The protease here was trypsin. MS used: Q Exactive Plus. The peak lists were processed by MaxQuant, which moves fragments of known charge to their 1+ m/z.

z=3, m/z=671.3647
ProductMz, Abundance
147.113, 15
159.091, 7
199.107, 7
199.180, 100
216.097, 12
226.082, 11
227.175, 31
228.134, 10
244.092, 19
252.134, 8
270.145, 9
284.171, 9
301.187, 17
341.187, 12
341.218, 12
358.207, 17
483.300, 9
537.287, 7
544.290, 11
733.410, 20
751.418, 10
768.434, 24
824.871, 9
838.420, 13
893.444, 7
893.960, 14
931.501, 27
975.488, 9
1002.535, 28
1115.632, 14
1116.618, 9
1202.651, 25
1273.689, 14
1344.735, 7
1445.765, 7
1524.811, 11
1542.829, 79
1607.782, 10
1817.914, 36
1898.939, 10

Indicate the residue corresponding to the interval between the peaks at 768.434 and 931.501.
The two peaks differ by 163.067; this matches tyrosine (Y), residue mass 163.063.

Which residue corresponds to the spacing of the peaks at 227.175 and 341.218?
The gap amounts to 114.043; the matching residue is asparagine (N) at residue mass 114.043.

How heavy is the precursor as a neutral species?
2011.072 Da, which is the difference m/z − 1.00728 multiplied by 3.

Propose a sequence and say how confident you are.
1. IINEPTAASLAYGLDKAHK	confident

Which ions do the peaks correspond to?
199.180 (a2+) | 1542.829 (y15+) | 227.175 (b2+) | 1002.535 (y9+) | 931.501 (y8+) | 1202.651 (y11+) | 768.434 (y7+) | 244.092 (internal NE) | 147.113 (y1+) | 1273.689 (y12+) | 1115.632 (y10+) | 341.218 (b3+) | 216.097 (internal NE-CO) | 1524.811 (y15-H2O+) | 226.082 (internal NE-H2O) | 228.134 (internal IN) | 751.418 (y7-NH3+) | 270.145 (internal PTA) | 483.300 (y4+) | 284.171 (y2+) | 252.134 (internal PTA-H2O) | 1344.735 (y13+) | 893.444 (y17++) | 1445.765 (y14+) | 199.107 (internal PT)

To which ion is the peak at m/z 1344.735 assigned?
It is y13+ at m/z 1344.735: the last 13 residues (AASLAYGLDKAHK), charge 1+.